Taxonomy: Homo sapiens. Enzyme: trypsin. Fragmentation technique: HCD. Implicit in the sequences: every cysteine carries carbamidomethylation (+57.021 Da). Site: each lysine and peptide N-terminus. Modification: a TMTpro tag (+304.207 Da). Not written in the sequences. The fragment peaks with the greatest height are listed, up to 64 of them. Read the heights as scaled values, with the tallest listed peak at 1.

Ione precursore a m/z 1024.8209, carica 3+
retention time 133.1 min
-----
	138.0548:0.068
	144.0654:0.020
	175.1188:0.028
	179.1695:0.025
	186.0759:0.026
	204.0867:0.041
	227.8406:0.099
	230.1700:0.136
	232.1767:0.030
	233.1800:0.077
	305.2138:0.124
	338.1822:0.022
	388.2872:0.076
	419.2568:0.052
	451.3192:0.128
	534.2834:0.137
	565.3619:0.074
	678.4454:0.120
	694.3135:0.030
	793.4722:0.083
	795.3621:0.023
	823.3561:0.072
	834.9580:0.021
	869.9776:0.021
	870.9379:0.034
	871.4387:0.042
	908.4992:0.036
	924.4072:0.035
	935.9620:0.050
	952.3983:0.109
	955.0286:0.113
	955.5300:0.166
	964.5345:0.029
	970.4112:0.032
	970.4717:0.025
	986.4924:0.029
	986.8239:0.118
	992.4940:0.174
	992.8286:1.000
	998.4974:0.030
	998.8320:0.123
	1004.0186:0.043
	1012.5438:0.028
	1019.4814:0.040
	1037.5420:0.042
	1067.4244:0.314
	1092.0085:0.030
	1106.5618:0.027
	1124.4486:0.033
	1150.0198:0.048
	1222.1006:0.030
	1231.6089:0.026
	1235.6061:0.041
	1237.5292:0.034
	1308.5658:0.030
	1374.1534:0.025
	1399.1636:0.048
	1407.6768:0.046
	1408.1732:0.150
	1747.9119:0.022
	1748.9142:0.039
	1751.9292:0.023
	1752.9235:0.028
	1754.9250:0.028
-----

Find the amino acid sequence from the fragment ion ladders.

The 3+ precursor at m/z 1024.8209 corresponds to a neutral mass of 3071.441 Da.

From a start of water plus a proton (19.018), the y ions read from the C-terminal end:
y1 451.3192: +432.3014 = K(+304.21)
y2 565.3619: +114.0427 = N
y3 678.4454: +113.0835 = L/I
y4 793.4722: +115.0268 = D
y5 908.4992: +115.0270 = D
y6 1037.5420: +129.0428 = E
Gap between the last y ion and the whole peptide (MH+): 2034.91 = a gap, not read here

For the b series, read from the N-terminus and start from a proton (1.007):
b1 419.2568: +418.2495 = N with the terminal +304.21
b2 534.2834: +115.0266 = D
b3 694.3135: +160.0301 = C(+57.02)
b4 823.3561: +129.0426 = E
b5 952.3983: +129.0422 = E

The complement of y 1037.5420 lies 1083.52 from b 952.3983: a gap, not read here

The steps fix NDCEE(1083.52 Da)EDDLNK, where a mass stands for residues that they leave open. Read L as L or I.

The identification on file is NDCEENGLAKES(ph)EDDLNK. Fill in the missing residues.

1083.52: NGLAK(tmtpro)ES(ph), 1083.529 by calculation
Whole peptide: calculated 3071.458 Da, measured 3071.441.

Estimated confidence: strong
Matched peaks: 305.2138 = whole tag, 419.2568 = b(1)+, 451.3192 = y(1)+, 534.2834 = b(2)+, 565.3619 = y(2)+, 678.4454 = y(3)+, 694.3135 = b(3)+, 793.4722 = y(4)+, 795.3621 = a(4)+, 823.3561 = b(4)+, 869.9776 = y(10)-H3PO4++, 908.4992 = y(5)+, 924.4072 = a(5)+, 952.3983 = b(5)+, 955.0286 = y(12)-H3PO4++, 955.5300 = y(12)-H3PO4++ M+1, 1004.0186 = y(12)++, 1037.5420 = y(6)+, 1106.5618 = y(7)-H3PO4+, 1235.6061 = y(8)-H3PO4+